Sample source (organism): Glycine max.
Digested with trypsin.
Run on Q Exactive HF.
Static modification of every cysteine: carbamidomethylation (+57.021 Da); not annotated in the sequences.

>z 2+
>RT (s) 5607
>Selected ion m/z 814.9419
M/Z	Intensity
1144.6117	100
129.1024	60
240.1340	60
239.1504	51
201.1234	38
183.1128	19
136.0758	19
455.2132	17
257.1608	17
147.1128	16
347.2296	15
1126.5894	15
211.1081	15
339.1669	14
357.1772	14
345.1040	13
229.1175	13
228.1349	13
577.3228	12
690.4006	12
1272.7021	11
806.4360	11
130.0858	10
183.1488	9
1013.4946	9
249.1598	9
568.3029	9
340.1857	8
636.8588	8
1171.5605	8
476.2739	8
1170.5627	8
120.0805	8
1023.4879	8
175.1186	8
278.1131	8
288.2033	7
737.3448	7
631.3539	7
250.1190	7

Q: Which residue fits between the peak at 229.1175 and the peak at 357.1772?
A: The peaks are 128.0597 apart, matching glutamine (Q) with residue mass 128.0586.

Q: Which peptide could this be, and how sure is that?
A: EVQKPLEDITESLK
Match confidence: 99%

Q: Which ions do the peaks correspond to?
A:
129.1024	y1-18
130.0858	y1-17
147.1128	y1
201.1234	a2
211.1081	b2-18
228.1349	internal VQ
229.1175	b2
257.1608	internal QK
339.1669	b3-18
340.1857	internal PLE
347.2296	y3
357.1772	b3
455.2132	internal PLED
476.2739	y4
568.3029	b10-18^2
577.3228	y5
636.8588	y11^2
690.4006	y6
806.4360	precursor-17^2
1126.5894	y10-18
1144.6117	y10
1272.7021	y11

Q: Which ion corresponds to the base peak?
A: The peak at m/z 1144.6117 is the ion y10, which here means the last 10 residues (PLEDITESLK), charge 1+.

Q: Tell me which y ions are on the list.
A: y1, y3, y4, y5, y6, y10 and y11.

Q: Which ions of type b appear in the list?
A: b2 and b3.